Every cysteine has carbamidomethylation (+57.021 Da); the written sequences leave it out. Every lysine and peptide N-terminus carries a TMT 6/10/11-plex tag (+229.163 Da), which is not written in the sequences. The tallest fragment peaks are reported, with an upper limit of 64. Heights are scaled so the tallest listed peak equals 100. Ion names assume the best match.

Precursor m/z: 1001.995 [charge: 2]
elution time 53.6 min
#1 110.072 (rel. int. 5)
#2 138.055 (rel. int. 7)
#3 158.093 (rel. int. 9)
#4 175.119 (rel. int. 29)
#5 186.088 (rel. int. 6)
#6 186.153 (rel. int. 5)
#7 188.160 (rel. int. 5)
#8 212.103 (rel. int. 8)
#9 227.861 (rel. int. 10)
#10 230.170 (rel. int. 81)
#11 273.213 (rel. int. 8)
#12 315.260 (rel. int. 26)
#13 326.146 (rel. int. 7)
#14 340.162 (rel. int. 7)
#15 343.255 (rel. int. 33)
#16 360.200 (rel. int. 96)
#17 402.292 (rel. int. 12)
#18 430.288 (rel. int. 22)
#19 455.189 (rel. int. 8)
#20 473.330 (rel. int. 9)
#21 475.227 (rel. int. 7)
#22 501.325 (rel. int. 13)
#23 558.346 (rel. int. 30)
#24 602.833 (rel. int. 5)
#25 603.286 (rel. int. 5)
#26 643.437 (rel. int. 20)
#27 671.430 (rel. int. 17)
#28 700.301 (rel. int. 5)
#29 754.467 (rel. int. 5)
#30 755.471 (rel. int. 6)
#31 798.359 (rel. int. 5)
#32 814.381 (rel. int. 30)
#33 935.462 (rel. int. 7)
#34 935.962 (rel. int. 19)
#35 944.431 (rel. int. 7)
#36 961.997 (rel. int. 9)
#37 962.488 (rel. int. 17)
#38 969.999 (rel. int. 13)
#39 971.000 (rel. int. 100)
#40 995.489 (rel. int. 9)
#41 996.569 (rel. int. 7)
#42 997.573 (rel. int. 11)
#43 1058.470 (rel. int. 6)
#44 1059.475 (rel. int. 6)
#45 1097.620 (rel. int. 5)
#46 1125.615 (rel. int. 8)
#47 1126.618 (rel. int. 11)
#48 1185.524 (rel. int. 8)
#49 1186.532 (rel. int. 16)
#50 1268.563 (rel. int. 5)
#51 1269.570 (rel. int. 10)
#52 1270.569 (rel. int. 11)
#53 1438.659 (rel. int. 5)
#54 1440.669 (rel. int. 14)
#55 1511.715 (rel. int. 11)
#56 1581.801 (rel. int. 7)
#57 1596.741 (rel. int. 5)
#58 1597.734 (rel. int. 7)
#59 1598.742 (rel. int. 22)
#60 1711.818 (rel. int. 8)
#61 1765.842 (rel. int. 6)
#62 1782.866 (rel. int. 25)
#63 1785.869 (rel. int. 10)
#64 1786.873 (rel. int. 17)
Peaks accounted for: y1 (175.119); y3 (360.200); y4 (475.227); y5 (603.286); y7 (814.381); y11 (1185.524); b1 (343.255); b2 (430.288); b3 (501.325); b4 (558.346); b5 (671.430); y1-NH3 (158.093); y6-NH3 (700.301); y12-CH4SO (1268.563); y16-CH4SO (1596.741); b6-CH4SO (754.467); b9-CH4SO (996.569); b10-CH4SO (1125.615); a1 (315.260); a2 (402.292); a3 (473.330); a5 (643.437); prec-CH4SO^2 (969.999); internal PNQ (340.162); internal NEPN (455.189); whole tag (230.170); y16-CH4SO+i (1597.734)
Proposed peptide: LSAGLM(+15.99)GANEPNQDGQR
Confidence in the match: firm
Modifications: oxidation on M6; Calculated mass: 2001.9741 Da; Explained intensity: 54%; Residues whose order the peaks leave open: G7-E10, P11-N12, G15-Q16

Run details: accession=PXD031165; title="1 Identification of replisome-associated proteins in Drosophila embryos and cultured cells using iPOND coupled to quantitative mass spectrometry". Species of origin: Drosophila melanogaster. Sample conditions: extract: iPOND streptavidin pull-down of EdU-labelled nascent chromatin; multiplexed conditions: EdU pulse and thymidine chase replicates. Proteins were subjected to digestion with trypsin. Ions fragmented via HCD.